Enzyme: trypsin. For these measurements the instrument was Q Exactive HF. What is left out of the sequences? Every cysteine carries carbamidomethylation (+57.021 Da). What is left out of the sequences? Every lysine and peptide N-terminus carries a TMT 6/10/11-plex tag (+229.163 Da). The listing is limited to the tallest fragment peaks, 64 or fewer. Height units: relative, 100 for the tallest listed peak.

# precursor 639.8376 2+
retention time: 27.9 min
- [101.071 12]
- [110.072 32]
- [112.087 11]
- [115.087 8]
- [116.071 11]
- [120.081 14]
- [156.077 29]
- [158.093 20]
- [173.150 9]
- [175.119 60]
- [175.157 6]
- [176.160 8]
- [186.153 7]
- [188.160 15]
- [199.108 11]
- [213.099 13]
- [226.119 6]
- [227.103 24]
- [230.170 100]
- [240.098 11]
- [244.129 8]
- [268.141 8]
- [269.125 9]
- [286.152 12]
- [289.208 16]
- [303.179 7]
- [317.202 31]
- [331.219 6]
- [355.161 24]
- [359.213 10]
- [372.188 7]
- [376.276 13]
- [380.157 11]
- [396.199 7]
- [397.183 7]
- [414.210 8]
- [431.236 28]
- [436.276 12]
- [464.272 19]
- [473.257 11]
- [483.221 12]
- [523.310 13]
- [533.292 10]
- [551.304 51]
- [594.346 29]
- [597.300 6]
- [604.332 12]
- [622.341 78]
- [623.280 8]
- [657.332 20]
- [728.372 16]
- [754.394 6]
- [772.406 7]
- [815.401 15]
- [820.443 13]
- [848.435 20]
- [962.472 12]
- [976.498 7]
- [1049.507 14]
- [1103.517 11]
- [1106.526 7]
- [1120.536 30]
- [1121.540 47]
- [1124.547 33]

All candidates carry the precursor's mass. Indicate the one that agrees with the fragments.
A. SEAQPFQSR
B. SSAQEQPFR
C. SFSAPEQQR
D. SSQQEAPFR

It's C: SFSAPEQQR.

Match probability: 99%
Explained peaks: 230.170 (tag ion); 622.341 (b4); 175.119 (y1); 551.304 (b3); 317.202 (b1); 594.346 (a4); 431.236 (y3); 355.161 (int(PEQ)); 227.103 (int(PE)); 657.332 (y5); 848.435 (b6); 158.093 (y1-NH3); 464.272 (b2); 728.372 (y6); 289.208 (a1); 815.401 (y7); 120.081 (immonium F); 523.310 (a3); 820.443 (a6); 101.071 (immonium Q); 962.472 (y8); 604.332 (b4-H2O); 286.152 (y2-NH3); 436.276 (a2); 483.221 (int(PEQQ)); 199.108 (int(PE-CO)); 112.087 (immonium R-NH3); 533.292 (b3-H2O); 414.210 (y3-NH3); 303.179 (y2); 976.498 (b7)